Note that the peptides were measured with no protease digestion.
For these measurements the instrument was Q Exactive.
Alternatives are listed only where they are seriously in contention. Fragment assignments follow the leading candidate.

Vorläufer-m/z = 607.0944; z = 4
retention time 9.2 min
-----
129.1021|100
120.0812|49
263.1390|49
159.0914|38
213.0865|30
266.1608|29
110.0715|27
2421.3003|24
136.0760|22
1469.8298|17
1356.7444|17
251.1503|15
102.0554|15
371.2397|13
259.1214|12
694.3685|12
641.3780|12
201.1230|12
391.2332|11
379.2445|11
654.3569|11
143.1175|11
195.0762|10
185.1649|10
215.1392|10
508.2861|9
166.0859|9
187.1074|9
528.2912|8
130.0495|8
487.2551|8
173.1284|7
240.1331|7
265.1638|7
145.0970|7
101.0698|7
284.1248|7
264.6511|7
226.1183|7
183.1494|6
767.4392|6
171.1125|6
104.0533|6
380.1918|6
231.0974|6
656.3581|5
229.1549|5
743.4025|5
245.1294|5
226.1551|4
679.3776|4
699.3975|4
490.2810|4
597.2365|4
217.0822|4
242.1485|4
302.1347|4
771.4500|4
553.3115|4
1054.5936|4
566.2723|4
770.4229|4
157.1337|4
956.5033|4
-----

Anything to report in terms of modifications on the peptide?
Yes. Modification list: acetylation on the N-terminus and carbamidomethylation on C9.

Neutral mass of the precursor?
Result 2424.348 Da; calc: (m/z − 1.00728) × 4.

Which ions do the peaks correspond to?
166.09 [y1], 263.14 [y2], 391.23 [y3], 528.29 [y4], 264.65 [y4^2], 641.38 [y5], 770.42 [y6], 956.50 [y7], 130.05 [b1], 231.10 [b2], 302.13 [b3], 487.26 [b5], 699.40 [b7], 1356.74 [b13], 1469.83 [b14], 245.13 [y2-H2O], 213.09 [b2-H2O], 284.12 [b3-H2O], 102.06 [a1], 143.12 [internal-AV-CO], 171.11 [internal-AV], 226.16 [internal-KP], 242.15 [internal-AAV], 251.15 [internal-LH], 266.16 [internal-HK], 379.24 [internal-LHK], 380.19 [internal-ELH], 508.29 [internal-ELHK], 566.27 [internal-WELH], 110.07 [immonium H], 120.08 [immonium F], 159.09 [immonium W]

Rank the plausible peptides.
[+42.0106]-STAGKVIKC[+57.0215]KAAVLWELHKPF
Probability correct: 99%